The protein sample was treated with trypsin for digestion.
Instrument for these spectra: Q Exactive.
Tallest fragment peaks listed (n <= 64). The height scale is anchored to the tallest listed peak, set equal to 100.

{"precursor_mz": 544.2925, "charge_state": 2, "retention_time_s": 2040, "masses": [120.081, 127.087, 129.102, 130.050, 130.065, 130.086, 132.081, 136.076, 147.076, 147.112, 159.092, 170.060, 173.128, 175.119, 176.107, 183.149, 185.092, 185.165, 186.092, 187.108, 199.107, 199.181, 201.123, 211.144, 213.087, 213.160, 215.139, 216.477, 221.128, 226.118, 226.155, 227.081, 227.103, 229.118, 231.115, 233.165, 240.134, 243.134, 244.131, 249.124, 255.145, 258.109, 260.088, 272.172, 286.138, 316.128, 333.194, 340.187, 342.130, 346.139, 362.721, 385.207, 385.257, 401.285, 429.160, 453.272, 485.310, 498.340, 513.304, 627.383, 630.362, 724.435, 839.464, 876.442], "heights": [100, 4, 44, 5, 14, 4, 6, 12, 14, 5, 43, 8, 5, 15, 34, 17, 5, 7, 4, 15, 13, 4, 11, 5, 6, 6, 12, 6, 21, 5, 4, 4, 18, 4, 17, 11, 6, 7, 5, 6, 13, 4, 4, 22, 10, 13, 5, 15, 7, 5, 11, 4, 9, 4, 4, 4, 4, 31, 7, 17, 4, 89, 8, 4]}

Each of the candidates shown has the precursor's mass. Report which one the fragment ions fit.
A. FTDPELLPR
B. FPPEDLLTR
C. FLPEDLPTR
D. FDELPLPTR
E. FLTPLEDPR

A, sequence FTDPELLPR.

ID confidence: 99%
Fragment assignments: 175.119 = y1; 272.172 = y2; 385.257 = y3; 498.340 = y4; 627.383 = y5; 724.435 = y6; 362.721 = y6++; 839.464 = y7; 249.124 = b2; 255.145 = y2-NH3; 231.115 = b2-H2O; 346.139 = b3-H2O; 221.128 = a2; 183.149 = internal LP-CO; 185.092 = internal DP-CO; 199.107 = internal PE-CO; 211.144 = internal LP; 213.087 = internal DP; 215.139 = internal EL-CO; 227.103 = internal PE; 243.134 = internal EL; 340.187 = internal PEL; 342.130 = internal DPE; 453.272 = internal PELL; 120.081 = immonium F